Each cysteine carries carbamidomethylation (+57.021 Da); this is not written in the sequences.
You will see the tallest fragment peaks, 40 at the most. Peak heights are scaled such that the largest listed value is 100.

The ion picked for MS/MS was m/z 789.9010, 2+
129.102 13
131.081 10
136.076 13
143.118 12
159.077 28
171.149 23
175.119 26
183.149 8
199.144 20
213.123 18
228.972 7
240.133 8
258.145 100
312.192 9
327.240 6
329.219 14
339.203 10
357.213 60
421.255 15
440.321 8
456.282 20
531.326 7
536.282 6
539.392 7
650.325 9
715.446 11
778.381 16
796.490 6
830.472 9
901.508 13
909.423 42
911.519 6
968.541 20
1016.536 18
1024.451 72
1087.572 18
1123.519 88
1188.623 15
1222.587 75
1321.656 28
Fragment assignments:
175.119  y1
421.255  y3
536.282  y4
650.325  y5
778.381  y6
909.423  y7
1024.451  y8
1123.519  y9
1222.587  y10
1321.656  y11
159.077  b2
258.145  b3
357.213  b4
456.282  b5
240.133  b3-H2O
339.203  b4-H2O
131.081  a2
329.219  a4
171.149  internal-VV-CO
199.144  internal-VV
Peptide: SAVVVVDMQNDFVR, near certain, 99%
Formula: C68H111N19O22S | Share of listed intensity explained: 75% | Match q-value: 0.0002

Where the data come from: Sample details: organism: Metallosphaera javensis and Candidatus Micrarchaeota ARM-1; material: whole cells; treatment: co-culture with symbiont ARM-1. Enzymatic digestion was performed using trypsin. Mass spectrometer Orbitrap Exploris 480, fragmentation HCD.